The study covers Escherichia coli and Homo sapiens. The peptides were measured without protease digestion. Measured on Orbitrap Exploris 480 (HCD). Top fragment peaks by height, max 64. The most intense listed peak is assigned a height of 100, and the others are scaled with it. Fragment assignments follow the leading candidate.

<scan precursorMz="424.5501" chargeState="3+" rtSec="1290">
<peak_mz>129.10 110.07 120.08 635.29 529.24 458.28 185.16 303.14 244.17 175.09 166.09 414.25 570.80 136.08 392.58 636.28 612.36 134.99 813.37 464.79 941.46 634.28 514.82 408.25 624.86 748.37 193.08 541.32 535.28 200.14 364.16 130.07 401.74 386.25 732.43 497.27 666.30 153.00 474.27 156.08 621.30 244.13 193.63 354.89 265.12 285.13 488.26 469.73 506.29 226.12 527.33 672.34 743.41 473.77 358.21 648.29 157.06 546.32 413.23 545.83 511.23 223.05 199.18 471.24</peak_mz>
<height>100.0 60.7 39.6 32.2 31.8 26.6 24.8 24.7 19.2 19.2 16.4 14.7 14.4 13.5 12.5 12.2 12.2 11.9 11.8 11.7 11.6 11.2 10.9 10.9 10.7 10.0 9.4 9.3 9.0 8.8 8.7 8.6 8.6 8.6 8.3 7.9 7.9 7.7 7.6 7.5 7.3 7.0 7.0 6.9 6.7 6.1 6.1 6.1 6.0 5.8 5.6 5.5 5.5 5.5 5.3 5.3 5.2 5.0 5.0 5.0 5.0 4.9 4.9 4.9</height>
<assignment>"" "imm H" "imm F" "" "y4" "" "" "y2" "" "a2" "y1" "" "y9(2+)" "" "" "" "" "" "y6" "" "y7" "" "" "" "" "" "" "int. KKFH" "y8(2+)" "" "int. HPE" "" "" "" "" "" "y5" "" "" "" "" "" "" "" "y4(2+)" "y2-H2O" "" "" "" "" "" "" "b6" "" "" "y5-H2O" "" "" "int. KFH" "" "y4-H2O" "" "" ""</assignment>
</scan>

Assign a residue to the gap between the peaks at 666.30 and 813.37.
The gap equals 147.07 and corresponds to phenylalanine (F), which has a residue mass of 147.07.

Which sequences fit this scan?
MAKKFHPEHF, secure